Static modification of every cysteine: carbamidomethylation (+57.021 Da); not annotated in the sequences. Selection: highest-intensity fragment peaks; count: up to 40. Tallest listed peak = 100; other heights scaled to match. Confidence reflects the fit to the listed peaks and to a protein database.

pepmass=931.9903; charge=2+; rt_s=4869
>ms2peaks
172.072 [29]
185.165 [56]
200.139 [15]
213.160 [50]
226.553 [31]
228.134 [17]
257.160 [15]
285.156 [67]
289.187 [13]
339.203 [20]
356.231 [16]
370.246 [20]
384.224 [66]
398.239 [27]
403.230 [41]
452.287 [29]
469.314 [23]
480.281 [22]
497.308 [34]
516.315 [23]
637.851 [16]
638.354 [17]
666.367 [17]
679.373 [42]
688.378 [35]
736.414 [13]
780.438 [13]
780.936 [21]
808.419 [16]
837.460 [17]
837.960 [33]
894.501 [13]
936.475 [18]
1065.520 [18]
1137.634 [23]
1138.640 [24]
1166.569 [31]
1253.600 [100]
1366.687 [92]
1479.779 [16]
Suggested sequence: VLGNILSTEQEYINAAK (0.90)
Calculated monoisotopic mass: 1861.9785 Da
Intensity explained: 70%
Cleavages seen: 12 of 16
Organism: Fervidobacterium pennivorans
Matched peaks: 172.072 [internal GN], 185.165 [a2+], 200.139 [y2-H2O+], 213.160 [b2+], 228.134 [internal NI], 285.156 [internal LGN], 289.187 [y3+], 356.231 [a4+], 384.224 [b4+], 398.239 [internal LGNI], 403.230 [y4+], 469.314 [a5+], 480.281 [b5-NH3+], 497.308 [b5+], 516.315 [y5+], 679.373 [y6+], 808.419 [y7+], 936.475 [y8+], 1065.520 [y9+], 1166.569 [y10+], 1253.600 [y11+], 1366.687 [y12+], 1479.779 [y13+]

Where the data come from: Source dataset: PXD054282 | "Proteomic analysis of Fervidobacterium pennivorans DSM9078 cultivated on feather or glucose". Biological source: Fervidobacterium pennivorans DSM 9078. Conditions of this sample: strain: DSM 9078; genome: CP003260. Digestion protease: trypsin. Instrument | Orbitrap Exploris 480.